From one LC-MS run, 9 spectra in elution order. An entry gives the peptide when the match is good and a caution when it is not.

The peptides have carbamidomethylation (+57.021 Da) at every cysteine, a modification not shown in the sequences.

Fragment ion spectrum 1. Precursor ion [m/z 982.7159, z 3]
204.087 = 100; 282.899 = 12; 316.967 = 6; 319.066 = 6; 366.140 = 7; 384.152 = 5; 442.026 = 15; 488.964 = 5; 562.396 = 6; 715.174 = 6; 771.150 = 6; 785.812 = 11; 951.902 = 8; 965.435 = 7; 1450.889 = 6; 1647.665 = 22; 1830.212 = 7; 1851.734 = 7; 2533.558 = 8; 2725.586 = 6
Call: no peptide assigned

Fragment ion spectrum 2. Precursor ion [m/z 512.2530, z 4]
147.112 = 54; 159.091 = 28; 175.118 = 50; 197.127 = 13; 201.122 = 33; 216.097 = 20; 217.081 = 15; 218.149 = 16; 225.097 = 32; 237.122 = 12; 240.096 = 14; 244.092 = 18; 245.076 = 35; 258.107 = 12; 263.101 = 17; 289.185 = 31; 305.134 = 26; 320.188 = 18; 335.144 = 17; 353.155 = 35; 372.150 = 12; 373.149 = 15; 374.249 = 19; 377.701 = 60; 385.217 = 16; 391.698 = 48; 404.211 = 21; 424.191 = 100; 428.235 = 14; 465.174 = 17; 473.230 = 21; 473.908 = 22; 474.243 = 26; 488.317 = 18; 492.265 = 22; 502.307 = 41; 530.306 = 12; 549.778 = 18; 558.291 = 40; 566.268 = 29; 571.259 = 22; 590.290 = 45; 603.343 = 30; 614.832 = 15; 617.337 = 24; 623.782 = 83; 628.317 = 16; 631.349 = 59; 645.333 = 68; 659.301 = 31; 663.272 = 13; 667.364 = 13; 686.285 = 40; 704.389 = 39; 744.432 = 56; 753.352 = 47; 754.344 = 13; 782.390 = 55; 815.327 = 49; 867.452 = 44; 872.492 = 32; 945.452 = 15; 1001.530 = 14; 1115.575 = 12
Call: none found

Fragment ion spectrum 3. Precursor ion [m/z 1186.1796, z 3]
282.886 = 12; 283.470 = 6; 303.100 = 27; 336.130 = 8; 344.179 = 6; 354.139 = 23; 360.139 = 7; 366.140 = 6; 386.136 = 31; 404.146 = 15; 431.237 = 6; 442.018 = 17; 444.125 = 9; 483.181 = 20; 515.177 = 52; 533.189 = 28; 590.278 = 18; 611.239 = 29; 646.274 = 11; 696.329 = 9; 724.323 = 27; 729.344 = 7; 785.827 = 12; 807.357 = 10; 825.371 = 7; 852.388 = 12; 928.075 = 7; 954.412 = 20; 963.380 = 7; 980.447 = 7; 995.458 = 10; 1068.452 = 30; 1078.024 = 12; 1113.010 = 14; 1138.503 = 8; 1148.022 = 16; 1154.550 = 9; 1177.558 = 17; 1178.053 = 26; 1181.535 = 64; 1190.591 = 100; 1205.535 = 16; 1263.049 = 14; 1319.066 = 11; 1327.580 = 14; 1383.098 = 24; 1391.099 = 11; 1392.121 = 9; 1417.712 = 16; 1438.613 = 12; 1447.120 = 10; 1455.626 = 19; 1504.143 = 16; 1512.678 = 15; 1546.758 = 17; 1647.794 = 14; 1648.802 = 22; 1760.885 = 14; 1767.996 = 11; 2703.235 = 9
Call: not identified

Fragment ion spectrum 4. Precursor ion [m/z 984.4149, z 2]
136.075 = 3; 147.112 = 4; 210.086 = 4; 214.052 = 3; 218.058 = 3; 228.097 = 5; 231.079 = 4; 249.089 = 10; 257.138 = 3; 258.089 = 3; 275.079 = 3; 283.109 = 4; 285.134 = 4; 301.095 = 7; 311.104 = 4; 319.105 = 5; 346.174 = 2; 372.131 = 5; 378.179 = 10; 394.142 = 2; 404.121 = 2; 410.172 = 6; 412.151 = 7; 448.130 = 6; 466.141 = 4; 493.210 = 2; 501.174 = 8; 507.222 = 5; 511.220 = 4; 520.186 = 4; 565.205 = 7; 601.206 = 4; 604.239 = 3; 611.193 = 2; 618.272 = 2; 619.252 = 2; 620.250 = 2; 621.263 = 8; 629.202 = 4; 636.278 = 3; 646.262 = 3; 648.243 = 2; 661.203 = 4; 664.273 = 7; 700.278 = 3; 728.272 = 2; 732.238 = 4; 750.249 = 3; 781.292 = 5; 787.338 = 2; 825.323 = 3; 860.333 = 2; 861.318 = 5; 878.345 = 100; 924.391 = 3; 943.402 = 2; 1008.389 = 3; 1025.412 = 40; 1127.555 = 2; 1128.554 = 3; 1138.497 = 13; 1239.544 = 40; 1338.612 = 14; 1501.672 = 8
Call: no reliable match

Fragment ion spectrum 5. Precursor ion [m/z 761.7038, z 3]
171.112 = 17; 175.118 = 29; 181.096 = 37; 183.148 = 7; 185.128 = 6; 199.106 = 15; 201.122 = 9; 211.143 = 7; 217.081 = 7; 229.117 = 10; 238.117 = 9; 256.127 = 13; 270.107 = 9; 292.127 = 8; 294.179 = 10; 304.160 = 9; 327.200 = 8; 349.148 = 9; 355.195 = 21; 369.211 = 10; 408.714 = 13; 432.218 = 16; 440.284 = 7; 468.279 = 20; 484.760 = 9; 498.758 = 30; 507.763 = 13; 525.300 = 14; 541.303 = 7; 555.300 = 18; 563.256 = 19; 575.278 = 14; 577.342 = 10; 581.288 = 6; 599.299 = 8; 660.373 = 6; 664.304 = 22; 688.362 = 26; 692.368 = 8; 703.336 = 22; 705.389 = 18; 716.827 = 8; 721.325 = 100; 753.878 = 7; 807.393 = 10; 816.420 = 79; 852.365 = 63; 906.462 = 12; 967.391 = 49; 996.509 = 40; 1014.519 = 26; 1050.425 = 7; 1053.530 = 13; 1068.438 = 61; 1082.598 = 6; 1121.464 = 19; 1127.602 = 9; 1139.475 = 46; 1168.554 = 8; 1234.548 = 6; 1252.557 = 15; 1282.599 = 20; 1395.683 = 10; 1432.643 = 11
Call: IPSAVGYQPTLATDM(ox)GTMQER isolated at M+1 [strong]
Formula: C96H156N26O34S2 | Calculated mass: 2281.0719 Da | Cleavages seen: 14 of 20
Annotated peaks:
m/z 175.118: y1
m/z 304.160: y2
m/z 432.218: y3
m/z 563.256: y4
m/z 664.304: y5
m/z 721.325: y6
m/z 211.143: b2
m/z 369.211: b4
m/z 468.279: b5
m/z 525.300: b6
m/z 688.362: b7
m/z 816.420: b8
m/z 1014.519: b10
m/z 1127.602: b11
m/z 996.509: b10-H2O
m/z 183.148: a2
m/z 440.284: a5
m/z 238.117: int PSA-H2O
m/z 256.127: int PSA
m/z 349.148: int GYQ
m/z 355.195: int PSAV
m/z 575.278: int PSAVGY
m/z 599.299: int PTLATD

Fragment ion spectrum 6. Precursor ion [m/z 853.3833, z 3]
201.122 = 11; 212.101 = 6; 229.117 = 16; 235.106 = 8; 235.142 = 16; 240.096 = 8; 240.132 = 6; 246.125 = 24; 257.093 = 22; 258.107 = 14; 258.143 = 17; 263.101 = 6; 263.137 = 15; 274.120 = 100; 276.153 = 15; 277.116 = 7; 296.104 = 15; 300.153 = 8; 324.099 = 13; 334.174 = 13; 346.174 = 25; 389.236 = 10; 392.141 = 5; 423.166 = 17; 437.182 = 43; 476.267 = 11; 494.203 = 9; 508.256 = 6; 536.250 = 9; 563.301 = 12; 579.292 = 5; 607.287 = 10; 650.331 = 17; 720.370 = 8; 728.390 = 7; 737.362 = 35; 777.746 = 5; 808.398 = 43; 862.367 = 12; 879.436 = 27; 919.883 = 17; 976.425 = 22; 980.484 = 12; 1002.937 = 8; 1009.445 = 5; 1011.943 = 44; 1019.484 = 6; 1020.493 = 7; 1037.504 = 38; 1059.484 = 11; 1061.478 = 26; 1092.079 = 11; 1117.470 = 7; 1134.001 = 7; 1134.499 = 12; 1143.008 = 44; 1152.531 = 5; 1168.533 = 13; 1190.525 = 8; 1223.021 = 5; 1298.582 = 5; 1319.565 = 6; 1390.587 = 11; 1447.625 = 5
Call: unidentified

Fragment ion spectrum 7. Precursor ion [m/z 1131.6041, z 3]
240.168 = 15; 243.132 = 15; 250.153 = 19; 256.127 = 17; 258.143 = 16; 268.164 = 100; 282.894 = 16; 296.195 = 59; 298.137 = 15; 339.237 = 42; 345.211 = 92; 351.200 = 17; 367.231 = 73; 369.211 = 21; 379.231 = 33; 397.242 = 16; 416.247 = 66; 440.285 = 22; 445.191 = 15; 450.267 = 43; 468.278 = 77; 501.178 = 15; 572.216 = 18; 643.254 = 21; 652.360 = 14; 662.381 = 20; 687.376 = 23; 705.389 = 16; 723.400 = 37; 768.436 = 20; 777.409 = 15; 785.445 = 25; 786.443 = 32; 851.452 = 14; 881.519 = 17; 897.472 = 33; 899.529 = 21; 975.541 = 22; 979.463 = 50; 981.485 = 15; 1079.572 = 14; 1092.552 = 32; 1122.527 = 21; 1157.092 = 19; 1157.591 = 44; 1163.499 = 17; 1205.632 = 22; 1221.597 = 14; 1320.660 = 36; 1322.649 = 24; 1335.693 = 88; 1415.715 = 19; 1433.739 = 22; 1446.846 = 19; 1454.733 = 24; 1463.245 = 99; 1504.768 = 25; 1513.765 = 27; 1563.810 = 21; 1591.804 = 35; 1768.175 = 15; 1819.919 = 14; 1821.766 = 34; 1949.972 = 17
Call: no reliable match

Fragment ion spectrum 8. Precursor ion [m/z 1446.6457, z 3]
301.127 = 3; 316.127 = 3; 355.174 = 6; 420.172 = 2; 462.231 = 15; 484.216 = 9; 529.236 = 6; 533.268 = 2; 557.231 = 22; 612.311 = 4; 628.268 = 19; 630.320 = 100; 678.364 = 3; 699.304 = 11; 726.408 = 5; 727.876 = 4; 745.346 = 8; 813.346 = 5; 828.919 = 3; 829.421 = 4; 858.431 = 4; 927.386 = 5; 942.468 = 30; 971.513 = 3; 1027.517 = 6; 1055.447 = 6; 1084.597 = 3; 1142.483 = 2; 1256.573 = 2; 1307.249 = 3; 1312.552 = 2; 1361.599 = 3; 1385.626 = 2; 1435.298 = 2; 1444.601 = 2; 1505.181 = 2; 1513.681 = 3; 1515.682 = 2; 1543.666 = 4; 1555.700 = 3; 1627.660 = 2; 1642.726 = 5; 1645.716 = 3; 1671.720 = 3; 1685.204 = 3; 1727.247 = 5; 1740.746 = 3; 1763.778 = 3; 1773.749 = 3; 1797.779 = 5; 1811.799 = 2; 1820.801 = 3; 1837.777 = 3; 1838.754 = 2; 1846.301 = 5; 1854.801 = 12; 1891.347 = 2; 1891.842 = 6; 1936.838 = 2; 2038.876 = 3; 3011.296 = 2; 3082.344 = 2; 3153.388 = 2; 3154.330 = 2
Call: no peptide assigned

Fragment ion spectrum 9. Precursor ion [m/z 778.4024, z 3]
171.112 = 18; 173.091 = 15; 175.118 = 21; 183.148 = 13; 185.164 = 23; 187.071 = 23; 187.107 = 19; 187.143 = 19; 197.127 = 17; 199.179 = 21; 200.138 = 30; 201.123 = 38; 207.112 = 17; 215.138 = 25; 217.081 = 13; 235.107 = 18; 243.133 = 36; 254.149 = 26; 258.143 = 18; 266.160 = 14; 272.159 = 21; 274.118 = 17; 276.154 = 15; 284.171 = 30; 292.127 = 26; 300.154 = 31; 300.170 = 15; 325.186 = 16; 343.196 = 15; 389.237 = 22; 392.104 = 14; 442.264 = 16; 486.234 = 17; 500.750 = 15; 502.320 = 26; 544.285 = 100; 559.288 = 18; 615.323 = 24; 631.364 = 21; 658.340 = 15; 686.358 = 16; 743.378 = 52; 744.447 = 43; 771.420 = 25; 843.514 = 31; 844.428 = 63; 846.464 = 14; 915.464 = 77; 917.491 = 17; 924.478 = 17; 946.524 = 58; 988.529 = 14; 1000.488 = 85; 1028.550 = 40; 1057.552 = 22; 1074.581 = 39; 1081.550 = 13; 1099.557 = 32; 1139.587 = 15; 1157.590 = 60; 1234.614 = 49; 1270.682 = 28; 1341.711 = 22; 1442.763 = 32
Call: unidentified

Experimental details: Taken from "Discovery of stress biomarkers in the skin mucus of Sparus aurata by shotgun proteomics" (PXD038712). The sample is from Sparus aurata. The protease here was trypsin. Acquisition was done on Q Exactive.